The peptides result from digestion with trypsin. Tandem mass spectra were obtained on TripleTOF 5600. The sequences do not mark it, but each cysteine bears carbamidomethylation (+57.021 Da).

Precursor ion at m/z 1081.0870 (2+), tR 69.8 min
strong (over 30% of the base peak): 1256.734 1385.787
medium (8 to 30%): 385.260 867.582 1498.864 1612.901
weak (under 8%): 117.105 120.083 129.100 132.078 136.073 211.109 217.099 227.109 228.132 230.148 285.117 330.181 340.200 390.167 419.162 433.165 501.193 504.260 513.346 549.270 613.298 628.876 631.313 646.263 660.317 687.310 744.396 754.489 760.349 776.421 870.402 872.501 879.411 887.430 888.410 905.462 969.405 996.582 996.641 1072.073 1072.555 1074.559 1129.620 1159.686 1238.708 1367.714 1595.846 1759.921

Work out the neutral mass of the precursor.
First m/z − 1.00728, then × 2: 2160.159 Da.

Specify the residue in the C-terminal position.
That is arginine (R).

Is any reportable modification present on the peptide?
No, none to report.

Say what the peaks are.
F immonium	120.08
Y immonium	136.07
b2-17	211.11
b2	228.13
y3	385.26
int EPY	390.17
y4	513.35
b5	549.27
y10^2	628.88
int PYEIQ	631.31
int PYEIQI	744.40
y6	754.49
y7	867.58
b8-18	887.43
b8-17	888.41
p-18^2	1072.07
p-17^2	1072.56
y9	1159.69
y10-18	1238.71
y10	1256.73
y11	1385.79
y12	1498.86
y13	1612.90
b15-17	1759.92

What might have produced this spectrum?
- VQSSFNLEPYEIQIKPLR [99%]

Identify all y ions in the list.
y3, y4, y6, y7, y9, y10, y11, y12 and y13.